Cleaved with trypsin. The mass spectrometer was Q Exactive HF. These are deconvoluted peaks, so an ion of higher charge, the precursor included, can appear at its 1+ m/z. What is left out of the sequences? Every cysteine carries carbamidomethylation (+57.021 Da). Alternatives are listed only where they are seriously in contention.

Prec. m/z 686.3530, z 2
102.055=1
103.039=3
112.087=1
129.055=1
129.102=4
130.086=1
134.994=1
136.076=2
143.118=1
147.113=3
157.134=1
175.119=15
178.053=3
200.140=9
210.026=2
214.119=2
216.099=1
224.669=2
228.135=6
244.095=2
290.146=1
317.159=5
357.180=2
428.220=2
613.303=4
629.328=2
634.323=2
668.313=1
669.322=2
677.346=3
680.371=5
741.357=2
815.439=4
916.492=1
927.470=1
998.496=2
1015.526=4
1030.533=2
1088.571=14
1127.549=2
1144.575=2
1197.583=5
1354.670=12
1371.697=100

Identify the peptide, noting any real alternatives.
NIEASVQPSRDR
Estimated confidence: very high, 99%

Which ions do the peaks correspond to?
102.06 is imm. E, 112.09 is imm. R-NH3, 175.12 is y1+, 200.14 is a2+, 228.14 is b2+, 290.15 is y2+, 357.18 is b3+, 428.22 is b4+, 613.30 is y5-NH3+, 629.33 is y11++, 677.35 is precursor-H2O++, 741.36 is y6-NH3+, 927.47 is y8-NH3+, 998.50 is y9-NH3+, 1015.53 is y9+, 1127.55 is y10-NH3+, 1144.58 is y10+, 1197.58 is b11+, 1371.70 is precursor+